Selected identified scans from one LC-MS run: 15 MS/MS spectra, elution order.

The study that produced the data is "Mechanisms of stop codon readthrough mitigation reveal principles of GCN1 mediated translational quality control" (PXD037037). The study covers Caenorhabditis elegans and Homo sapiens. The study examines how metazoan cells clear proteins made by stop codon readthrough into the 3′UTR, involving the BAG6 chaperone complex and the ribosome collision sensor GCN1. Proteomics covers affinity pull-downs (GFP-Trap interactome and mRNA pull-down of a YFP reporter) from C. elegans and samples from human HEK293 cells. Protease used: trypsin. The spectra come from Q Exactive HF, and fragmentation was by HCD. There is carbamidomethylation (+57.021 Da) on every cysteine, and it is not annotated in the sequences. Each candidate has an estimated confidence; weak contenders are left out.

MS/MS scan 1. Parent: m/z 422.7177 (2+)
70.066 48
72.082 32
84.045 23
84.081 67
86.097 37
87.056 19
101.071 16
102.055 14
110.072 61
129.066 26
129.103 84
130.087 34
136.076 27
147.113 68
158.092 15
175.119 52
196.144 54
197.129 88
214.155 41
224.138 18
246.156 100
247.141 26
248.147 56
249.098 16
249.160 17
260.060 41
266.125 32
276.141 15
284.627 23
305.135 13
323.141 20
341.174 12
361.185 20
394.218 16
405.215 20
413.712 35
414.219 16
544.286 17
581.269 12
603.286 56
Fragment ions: [(175.119, "y(1)"), (246.156, "y(2)"), (361.185, "y(3)"), (603.286, "y(5)"), (158.092, "y(1)-NH3"), (224.138, "b(2)-H2O"), (581.269, "b(5)-H2O"), (101.071, "a(1)"), (214.155, "a(2)"), (413.712, "p-H2O^2"), (84.045, "immonium Q-NH3"), (86.097, "immonium L/I"), (87.056, "immonium N")]
Suggested sequence: QINQDAR 98%
Mass error: +1.1 ppm; Observed mass: 843.421 Da

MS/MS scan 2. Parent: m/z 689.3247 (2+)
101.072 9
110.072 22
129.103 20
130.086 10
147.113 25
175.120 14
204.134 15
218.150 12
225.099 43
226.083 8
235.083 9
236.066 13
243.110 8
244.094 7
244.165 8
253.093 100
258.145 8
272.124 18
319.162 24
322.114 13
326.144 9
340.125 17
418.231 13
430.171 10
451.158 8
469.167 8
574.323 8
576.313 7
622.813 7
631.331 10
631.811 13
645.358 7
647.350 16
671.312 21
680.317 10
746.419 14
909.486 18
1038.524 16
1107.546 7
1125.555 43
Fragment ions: [(147.113, "y(1)"), (218.150, "y(2)"), (576.313, "y(5)"), (647.350, "y(6)"), (746.419, "y(7)"), (909.486, "y(8)"), (1038.524, "y(9)"), (1125.555, "y(10)"), (631.811, "y(11)^2"), (253.093, "b(2)"), (340.125, "b(3)"), (469.167, "b(4)"), (129.103, "y(1)-H2O"), (130.086, "y(1)-NH3"), (1107.546, "y(10)-H2O"), (622.813, "y(11)-H2O^2"), (235.083, "b(2)-H2O"), (322.114, "b(3)-H2O"), (451.158, "b(4)-H2O"), (225.099, "a(2)"), (680.317, "p-H2O^2"), (258.145, "int VAS"), (110.072, "immonium H")]
Suggested sequence: DHSEYVASRDAK 99%
Mass error: +2.0 ppm; Observed mass: 1376.635 Da

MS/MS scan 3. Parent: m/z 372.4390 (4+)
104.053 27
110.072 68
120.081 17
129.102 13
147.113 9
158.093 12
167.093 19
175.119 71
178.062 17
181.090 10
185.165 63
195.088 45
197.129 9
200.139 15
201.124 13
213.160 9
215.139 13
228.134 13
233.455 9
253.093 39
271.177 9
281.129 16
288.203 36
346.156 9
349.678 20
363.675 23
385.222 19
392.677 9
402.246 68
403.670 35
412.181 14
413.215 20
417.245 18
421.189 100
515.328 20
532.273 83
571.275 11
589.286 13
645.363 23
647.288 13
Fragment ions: [(175.119, "y(1)"), (288.203, "y(2)"), (402.246, "y(3)"), (515.328, "y(4)"), (195.088, "b(2)"), (589.286, "b(6)"), (363.675, "b(7)^2"), (421.189, "b(8)^2"), (281.129, "b(8)^3"), (158.093, "y(1)-NH3"), (271.177, "y(2)-NH3"), (385.222, "y(3)-NH3"), (571.275, "b(6)-H2O"), (412.181, "b(8)-H2O^2"), (167.093, "a(2)"), (200.139, "int IN-CO"), (201.124, "int TV"), (228.134, "int IN"), (253.093, "int HD"), (104.053, "immonium M"), (110.072, "immonium H")]
Suggested sequence: GHGHTVHDMINLR 99%
Mass error: +0.7 ppm; Observed mass: 1485.727 Da

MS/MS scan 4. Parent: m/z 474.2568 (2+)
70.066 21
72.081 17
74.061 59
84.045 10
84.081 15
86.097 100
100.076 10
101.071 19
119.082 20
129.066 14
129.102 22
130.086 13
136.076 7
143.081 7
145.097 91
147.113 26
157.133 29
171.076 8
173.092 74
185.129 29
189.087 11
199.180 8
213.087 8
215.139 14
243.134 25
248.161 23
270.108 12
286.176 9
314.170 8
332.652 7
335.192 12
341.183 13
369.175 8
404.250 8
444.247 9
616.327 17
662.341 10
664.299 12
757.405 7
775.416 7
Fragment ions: [(147.113, "y(1)"), (662.341, "y(6)"), (775.416, "y(7)"), (173.092, "b(2)"), (286.176, "b(3)"), (129.102, "y(1)-H2O"), (130.086, "y(1)-NH3"), (757.405, "y(7)-H2O"), (74.061, "a(1)"), (145.097, "a(2)"), (157.133, "int AL-CO"), (185.129, "int AL"), (215.139, "int LE-CO"), (243.134, "int LE"), (314.170, "int ALE"), (72.081, "immonium V"), (84.045, "immonium E-H2O"), (84.081, "immonium K-NH3"), (86.097, "immonium L/I")]
Suggested sequence: TALETAVDK 90%
Mass error: +2.0 ppm; Observed mass: 946.499 Da

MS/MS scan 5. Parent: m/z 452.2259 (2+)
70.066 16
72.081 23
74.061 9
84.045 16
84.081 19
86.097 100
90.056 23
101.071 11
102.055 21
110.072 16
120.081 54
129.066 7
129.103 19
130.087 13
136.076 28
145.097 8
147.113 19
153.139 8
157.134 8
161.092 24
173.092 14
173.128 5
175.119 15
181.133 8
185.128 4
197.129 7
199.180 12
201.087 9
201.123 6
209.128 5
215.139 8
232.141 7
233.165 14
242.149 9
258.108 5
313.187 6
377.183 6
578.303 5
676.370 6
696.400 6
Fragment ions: [(90.056, "y(1)"), (161.092, "y(2)"), (173.092, "b(2)"), (74.061, "a(1)"), (145.097, "a(2)"), (313.187, "int ALQ"), (84.045, "immonium E-H2O"), (86.097, "immonium L/I"), (101.071, "immonium Q"), (102.055, "immonium E")]
Suggested sequence: TALQEAEAA 90%
Mass error: +3.0 ppm; Observed mass: 902.437 Da

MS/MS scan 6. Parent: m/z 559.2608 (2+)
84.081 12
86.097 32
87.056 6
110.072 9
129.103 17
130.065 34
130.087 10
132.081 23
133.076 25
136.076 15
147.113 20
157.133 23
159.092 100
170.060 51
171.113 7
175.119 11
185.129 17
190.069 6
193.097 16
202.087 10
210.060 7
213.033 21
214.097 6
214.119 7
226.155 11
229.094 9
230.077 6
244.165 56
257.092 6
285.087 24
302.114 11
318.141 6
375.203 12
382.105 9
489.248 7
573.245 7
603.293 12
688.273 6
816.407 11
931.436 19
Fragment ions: [(147.113, "y(1)"), (244.165, "y(2)"), (375.203, "y(3)"), (489.248, "y(4)"), (603.293, "y(5)"), (816.407, "y(7)"), (931.436, "y(8)"), (302.114, "b(2)"), (129.103, "y(1)-H2O"), (130.087, "y(1)-NH3"), (226.155, "y(2)-H2O"), (84.081, "immonium K-NH3"), (87.056, "immonium N"), (159.092, "immonium W")]
Suggested sequence: WDNVNNMPK 99%
Mass error: +4.3 ppm; Observed mass: 1116.507 Da

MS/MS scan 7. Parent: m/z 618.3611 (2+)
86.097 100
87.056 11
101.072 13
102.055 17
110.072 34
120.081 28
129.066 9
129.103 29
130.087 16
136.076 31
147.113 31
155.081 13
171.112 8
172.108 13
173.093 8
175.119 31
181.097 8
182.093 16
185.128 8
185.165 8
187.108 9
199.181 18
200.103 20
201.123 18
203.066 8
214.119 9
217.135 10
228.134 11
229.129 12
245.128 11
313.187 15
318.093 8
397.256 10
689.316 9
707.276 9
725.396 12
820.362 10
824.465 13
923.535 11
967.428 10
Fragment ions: [(147.113, "y(1)"), (397.256, "y(3)"), (725.396, "y(6)"), (824.465, "y(7)"), (923.535, "y(8)"), (200.103, "b(2)"), (313.187, "b(3)"), (129.103, "y(1)-H2O"), (130.087, "y(1)-NH3"), (182.093, "b(2)-H2O"), (101.072, "a(1)"), (172.108, "a(2)"), (185.128, "int AI"), (214.119, "int VN"), (86.097, "immonium L/I"), (87.056, "immonium N"), (110.072, "immonium H")]
Suggested sequence: QAIVVNVDHIK 99%
Mass error: +3.5 ppm; Observed mass: 1234.708 Da

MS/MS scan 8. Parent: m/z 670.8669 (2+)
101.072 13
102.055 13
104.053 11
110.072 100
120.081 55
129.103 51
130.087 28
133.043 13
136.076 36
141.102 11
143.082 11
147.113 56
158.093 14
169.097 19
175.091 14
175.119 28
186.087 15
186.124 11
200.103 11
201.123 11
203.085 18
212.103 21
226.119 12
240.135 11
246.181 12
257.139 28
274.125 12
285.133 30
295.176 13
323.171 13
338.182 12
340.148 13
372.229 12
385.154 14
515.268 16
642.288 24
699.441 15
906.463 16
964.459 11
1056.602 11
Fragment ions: [(147.113, "y(1)"), (246.181, "y(2)"), (699.441, "y(7)"), (1056.602, "y(10)"), (285.133, "b(2)"), (642.288, "b(5)"), (129.103, "y(1)-H2O"), (130.087, "y(1)-NH3"), (964.459, "b(9)-H2O"), (257.139, "a(2)"), (141.102, "int PA-CO"), (143.082, "int AA"), (169.097, "int PA"), (240.135, "int PAA"), (102.055, "immonium E"), (110.072, "immonium H"), (120.081, "immonium F")]
Suggested sequence: HFEEVPAATLVK 90%
Mass error: +4.2 ppm; Observed mass: 1339.719 Da

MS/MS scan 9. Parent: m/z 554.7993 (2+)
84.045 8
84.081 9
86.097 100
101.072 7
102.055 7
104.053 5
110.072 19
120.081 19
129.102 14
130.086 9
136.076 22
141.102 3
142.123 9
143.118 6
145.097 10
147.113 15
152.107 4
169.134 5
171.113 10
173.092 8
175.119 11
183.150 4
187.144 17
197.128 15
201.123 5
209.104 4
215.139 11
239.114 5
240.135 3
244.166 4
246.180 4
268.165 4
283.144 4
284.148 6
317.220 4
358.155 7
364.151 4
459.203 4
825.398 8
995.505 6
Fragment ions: [(147.113, "y(1)"), (246.180, "y(2)"), (317.220, "y(3)"), (825.398, "y(7)"), (995.505, "y(9)"), (171.113, "b(2)"), (129.102, "y(1)-H2O"), (130.086, "y(1)-NH3"), (143.118, "a(2)"), (201.123, "int LS"), (364.151, "int YEA"), (84.045, "immonium E-H2O"), (84.081, "immonium K-NH3"), (86.097, "immonium L/I"), (102.055, "immonium E"), (136.076, "immonium Y")]
Suggested sequence: LGLSEYEAVK 99%
Mass error: +2.6 ppm; Observed mass: 1107.584 Da

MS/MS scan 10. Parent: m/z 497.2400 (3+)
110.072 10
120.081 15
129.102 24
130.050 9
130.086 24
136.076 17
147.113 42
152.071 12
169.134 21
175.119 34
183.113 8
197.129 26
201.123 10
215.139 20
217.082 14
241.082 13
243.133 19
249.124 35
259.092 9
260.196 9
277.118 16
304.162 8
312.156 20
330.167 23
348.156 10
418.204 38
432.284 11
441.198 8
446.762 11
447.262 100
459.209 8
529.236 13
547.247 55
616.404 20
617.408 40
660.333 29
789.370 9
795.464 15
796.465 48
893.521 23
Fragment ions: [(175.119, "y(1)"), (304.162, "y(2)"), (418.204, "y(3)"), (547.247, "y(4)"), (660.333, "y(5)"), (789.370, "y(6)"), (201.123, "b(2)"), (330.167, "b(3)"), (529.236, "y(4)-H2O"), (183.113, "b(2)-H2O"), (312.156, "b(3)-H2O"), (459.209, "int SELE")]
Suggested sequence: ISELEEELENER 99%
Mass error: +2.5 ppm; Observed mass: 1488.698 Da

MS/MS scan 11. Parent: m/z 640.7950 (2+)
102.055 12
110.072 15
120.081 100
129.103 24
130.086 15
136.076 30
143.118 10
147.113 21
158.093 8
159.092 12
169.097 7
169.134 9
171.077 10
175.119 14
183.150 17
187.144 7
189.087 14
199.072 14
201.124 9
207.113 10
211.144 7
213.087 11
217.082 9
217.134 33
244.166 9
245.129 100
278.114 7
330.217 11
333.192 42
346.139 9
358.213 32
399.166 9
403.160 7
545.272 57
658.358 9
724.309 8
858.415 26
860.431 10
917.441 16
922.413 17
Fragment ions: [(147.113, "y(1)"), (333.192, "y(2)"), (545.272, "y(4)"), (658.358, "y(5)"), (917.441, "y(8)"), (217.082, "b(2)"), (129.103, "y(1)-H2O"), (130.086, "y(1)-NH3"), (199.072, "b(2)-H2O"), (346.139, "b(3)-H2O"), (403.160, "b(4)-H2O"), (102.055, "a(1)"), (189.087, "a(2)"), (183.150, "int IP-CO"), (211.144, "int IP"), (213.087, "int PD"), (399.166, "int PDW"), (120.081, "immonium F"), (159.092, "immonium W")]
Suggested sequence: ESFGSDIPDWK 99%
Mass error: +2.6 ppm; Observed mass: 1279.575 Da

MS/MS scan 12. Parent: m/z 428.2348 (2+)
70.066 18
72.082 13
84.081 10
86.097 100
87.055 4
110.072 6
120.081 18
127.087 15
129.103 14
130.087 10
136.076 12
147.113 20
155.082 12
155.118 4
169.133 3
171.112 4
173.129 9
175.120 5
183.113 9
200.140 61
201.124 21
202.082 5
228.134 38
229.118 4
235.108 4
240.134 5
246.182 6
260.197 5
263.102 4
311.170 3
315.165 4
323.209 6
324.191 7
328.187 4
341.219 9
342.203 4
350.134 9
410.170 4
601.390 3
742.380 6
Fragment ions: [(147.113, "y(1)"), (246.182, "y(2)"), (742.380, "y(6)"), (201.124, "b(2)"), (129.103, "y(1)-H2O"), (130.087, "y(1)-NH3"), (183.113, "b(2)-H2O"), (173.129, "a(2)"), (235.108, "int SF"), (263.102, "int FD"), (350.134, "int SFD"), (410.170, "int FDF"), (72.082, "immonium V"), (84.081, "immonium K-NH3"), (86.097, "immonium L/I"), (120.081, "immonium F")]
Suggested sequence: ISFDFVK 95%
Mass error: +1.5 ppm; Observed mass: 854.455 Da

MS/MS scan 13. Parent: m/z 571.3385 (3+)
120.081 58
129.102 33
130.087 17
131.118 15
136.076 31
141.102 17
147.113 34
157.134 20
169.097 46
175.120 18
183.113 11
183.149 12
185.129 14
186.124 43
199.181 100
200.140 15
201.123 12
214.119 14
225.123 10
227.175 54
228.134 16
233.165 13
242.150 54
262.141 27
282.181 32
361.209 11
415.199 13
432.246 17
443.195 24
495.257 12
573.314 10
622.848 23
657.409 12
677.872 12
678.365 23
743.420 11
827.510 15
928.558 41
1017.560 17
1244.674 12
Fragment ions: [(147.113, "y(1)"), (262.141, "y(2)"), (361.209, "y(3)"), (432.246, "y(4)"), (1017.560, "y(10)"), (573.314, "y(11)^2"), (622.848, "y(12)^2"), (743.420, "y(14)^2"), (227.175, "b(2)"), (129.102, "y(1)-H2O"), (130.087, "y(1)-NH3"), (677.872, "y(13)-H2O^2"), (678.365, "y(13)-NH3^2"), (199.181, "a(2)")]
Suggested sequence: LLLQVQDASKAIAVDK 99%
Mass error: +3.3 ppm; Observed mass: 1710.994 Da

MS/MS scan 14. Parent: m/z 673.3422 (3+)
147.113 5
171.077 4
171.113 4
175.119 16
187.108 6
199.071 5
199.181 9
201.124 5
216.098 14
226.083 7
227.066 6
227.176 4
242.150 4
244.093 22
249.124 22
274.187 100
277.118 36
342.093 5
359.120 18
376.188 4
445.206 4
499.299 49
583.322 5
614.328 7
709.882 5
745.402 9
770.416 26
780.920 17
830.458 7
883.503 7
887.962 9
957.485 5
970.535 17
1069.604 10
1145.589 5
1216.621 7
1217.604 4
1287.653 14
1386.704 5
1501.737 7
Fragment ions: [(175.119, "y(1)"), (274.187, "y(2)"), (583.322, "y(5)"), (709.882, "y(12)^2"), (745.402, "y(13)^2"), (780.920, "y(14)^2"), (830.458, "y(15)^2"), (887.962, "y(16)^2"), (244.093, "b(2)"), (359.120, "b(3)"), (226.083, "b(2)-H2O"), (227.066, "b(2)-NH3"), (342.093, "b(3)-NH3"), (216.098, "a(2)"), (171.113, "int VA"), (201.124, "int VT"), (242.150, "int VAA"), (249.124, "int TF")]
Suggested sequence: NEDVAAAFVTFNRPPDVR 90%
Mass error: +1.5 ppm; Observed mass: 2017.005 Da
Another precursor seems to contribute: FEVSLGVDPNIR (2+, m/z 673.36): b(2) 277.118, b(3) 376.188, y(4) 499.299, y(5) 614.328, y(7) 770.416, y(8) 883.503, y(9) 970.535, y(10) 1069.604

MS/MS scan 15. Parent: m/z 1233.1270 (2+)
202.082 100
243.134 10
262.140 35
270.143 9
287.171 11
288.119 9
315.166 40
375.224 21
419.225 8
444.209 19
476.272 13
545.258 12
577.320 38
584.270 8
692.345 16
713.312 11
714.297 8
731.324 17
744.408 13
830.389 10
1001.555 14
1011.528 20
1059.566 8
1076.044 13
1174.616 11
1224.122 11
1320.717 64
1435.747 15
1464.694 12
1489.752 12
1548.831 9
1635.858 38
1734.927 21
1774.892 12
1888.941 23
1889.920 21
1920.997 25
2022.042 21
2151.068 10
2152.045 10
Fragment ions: [(262.140, "y(2)"), (375.224, "y(3)"), (476.272, "y(4)"), (577.320, "y(5)"), (692.345, "y(6)"), (1001.555, "y(9)"), (1320.717, "y(11)"), (1435.747, "y(12)"), (1548.831, "y(13)"), (1635.858, "y(14)"), (1734.927, "y(15)"), (1920.997, "y(17)"), (2022.042, "y(18)"), (1011.528, "y(18)^2"), (2151.068, "y(19)"), (1076.044, "y(19)^2"), (202.082, "b(2)"), (315.166, "b(3)"), (444.209, "b(4)"), (545.258, "b(5)"), (731.324, "b(7)"), (830.389, "b(8)"), (1464.694, "b(13)"), (1888.941, "b(17)"), (584.270, "b(6)-H2O"), (713.312, "b(7)-H2O"), (714.297, "b(7)-NH3"), (287.171, "a(3)"), (1224.122, "p-H2O^2"), (243.134, "int IE"), (288.119, "int ETG")]
Suggested sequence: SNIETGEVSLDYRPVIDTTLDK 99%
Mass error: +2.5 ppm; Observed mass: 2464.239 Da